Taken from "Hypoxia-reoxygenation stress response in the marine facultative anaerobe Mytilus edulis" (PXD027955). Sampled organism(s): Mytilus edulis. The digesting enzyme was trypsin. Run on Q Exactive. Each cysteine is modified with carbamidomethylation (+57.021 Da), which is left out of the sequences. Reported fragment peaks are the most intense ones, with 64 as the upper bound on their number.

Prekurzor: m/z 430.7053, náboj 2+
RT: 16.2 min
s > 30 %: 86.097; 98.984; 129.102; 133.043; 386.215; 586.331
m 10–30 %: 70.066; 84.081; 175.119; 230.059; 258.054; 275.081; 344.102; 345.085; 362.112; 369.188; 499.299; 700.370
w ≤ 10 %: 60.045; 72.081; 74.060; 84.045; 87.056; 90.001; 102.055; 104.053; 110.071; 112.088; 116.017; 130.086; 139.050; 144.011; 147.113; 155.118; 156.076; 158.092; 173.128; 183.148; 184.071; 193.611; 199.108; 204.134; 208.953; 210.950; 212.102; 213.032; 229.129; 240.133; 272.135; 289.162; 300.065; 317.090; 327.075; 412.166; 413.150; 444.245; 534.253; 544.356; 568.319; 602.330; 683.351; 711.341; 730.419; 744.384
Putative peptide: CNSLPNR [firm, 99%]
Modified residues: only the fixed ones
Monoisotopic mass: 859.3970 Da
Matched intensity: 61%
Bond coverage: 6 of 6
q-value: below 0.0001
Observed mass: 859.396 Da
Marked peaks: {"60.05": "imm S", "70.07": "imm P", "86.10": "imm L/I", "87.06": "imm N", "112.09": "imm R-NH3", "133.04": "a1", "158.09": "y1-NH3", "175.12": "y1", "212.10": "internal PN", "258.05": "b2-NH3", "272.14": "y2-NH3", "275.08": "b2", "289.16": "y2", "344.10": "b3-H2O", "345.09": "b3-NH3", "362.11": "b3", "369.19": "y3-NH3", "386.22": "y3", "499.30": "y4", "568.32": "y5-H2O", "586.33": "y5", "683.35": "y6-NH3", "700.37": "y6"}